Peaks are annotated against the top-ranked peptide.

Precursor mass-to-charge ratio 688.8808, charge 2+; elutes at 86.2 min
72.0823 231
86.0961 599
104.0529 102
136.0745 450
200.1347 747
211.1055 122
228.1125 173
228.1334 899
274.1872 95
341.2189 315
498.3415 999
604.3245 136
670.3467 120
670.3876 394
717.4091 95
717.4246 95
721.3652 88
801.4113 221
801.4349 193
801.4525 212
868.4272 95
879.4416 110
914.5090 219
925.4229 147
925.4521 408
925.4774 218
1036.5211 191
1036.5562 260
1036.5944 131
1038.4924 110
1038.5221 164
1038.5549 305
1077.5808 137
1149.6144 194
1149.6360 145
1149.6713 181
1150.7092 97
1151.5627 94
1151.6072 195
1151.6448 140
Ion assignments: 604.32 y5, 717.41 y6 +L, 1036.56 y9 +GYV, 1149.64 y10 +L, 228.13 b2 +NI, 341.22 b3 +L, 211.11 b2-NH3, 200.13 a2, 72.08 immonium V, 86.10 immonium L/I, 136.07 immonium Y
Matches:
- NILGYVLDQTLK - fairly confident
Modified residues: none
Molecular formula: C63H105N15O19
Precursor error: -17.5 ppm
Explained intensity: 41%
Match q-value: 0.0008
Source protein: Valine--tRNA ligase (valS, A5VIU8)
Protein positions: 674-685
Order not fixed by the main ion series: N1-I2, G4-V6, D8-K12
Likely also present: AANYLSVGTLYLMGDPLLR, charge 3, m/z 689.69; its peaks: 498.34 y4, 670.39 y6, 801.41 y7, 914.51 y8, 1077.58 y9

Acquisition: Proteins were cut into peptides with trypsin. The spectra were recorded on TripleTOF 5600.